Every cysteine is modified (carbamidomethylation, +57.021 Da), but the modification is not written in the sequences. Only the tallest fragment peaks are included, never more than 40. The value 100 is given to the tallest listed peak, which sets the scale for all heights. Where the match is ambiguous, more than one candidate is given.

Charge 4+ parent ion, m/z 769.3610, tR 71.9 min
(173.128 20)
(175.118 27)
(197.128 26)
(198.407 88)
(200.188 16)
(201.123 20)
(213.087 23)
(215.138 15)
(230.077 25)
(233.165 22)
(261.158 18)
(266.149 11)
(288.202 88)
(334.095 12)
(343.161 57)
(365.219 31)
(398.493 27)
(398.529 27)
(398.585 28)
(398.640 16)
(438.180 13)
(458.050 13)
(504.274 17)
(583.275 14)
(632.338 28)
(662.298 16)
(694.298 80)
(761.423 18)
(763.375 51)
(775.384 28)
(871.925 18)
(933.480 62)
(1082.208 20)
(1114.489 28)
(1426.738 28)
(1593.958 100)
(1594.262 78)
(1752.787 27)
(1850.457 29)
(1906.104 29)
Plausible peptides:
  ITVEDPDPDDDDNKCSVLIGLMQTDIR 90%
Molecular formula: C127H208N34O50S2; Calculated monoisotopic mass: 3073.4220 Da; Intensity explained: 24%; Order taken from the database: I1-T2, V3-I19, G20-L21, T24-D25
Labelled peaks:
* 288.202 = y2
* 933.480 = y8
* 763.375 = y6
* 632.338 = y5
* 175.118 = y1
* 197.128 = b2-H2O
* 504.274 = y4
* 215.138 = b2

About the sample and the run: Origin (species): Schistosoma mansoni. Conditions of this sample: material: esophageal fragment of adult worm; time: adult, 45 days after mouse infection. enzyme=trypsin. Instrument used: Q Exactive HF.